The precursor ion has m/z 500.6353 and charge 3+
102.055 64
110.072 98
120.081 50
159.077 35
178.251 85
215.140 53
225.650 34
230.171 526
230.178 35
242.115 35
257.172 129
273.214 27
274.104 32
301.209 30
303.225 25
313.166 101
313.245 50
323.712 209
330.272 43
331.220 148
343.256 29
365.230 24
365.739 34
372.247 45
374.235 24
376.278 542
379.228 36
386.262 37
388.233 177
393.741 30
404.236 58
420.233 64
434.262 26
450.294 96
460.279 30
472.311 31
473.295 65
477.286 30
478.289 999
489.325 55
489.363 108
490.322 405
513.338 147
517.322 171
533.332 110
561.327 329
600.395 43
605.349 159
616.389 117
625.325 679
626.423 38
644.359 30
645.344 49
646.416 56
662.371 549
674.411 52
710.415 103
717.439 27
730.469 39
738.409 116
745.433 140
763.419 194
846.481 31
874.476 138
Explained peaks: y1 = 376.28, y2 = 513.34, y2^2 = 257.17, y3 = 626.42, b2 = 404.24, b3 = 517.32, b4 = 616.39, b5 = 745.43, b6 = 874.48, a3 = 489.33, a5 = 717.44, a6 = 846.48, imm E = 102.06, imm H = 110.07, tag ion = 230.17
Top candidate: (+229.16)-SSLVEELHK(+229.16)
How sure: 99%
Runners-up: none in contention
Theoretical neutral mass: 1498.8761 Da
Precursor error: +5.3 ppm
Intensity explained: 28%
Backbone bonds with an ion: 7 of 8
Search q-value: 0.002
Protein: FAD-dependent pyridine nucleotide-disulphide oxidoreductase (Dhaf_0860, B8FX37)
Protein positions: 339-347
Protein's organism: Desulfitobacterium hafniense
Neutral mass: 1498.884 Da
Cleavage: one end was not made by the enzyme
Stretches of unproven order: S1-S2

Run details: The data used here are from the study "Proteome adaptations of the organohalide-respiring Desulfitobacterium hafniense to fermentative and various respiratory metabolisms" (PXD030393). This one is from Desulfitobacterium hafniense DCB-2. Sample details: strain: DCB-2; material: cells; extract: OFF-Gel peptide fraction; fraction: 06. The proteins had been digested by trypsin. MS instrument: Orbitrap Fusion Lumos | fragmentation: HCD.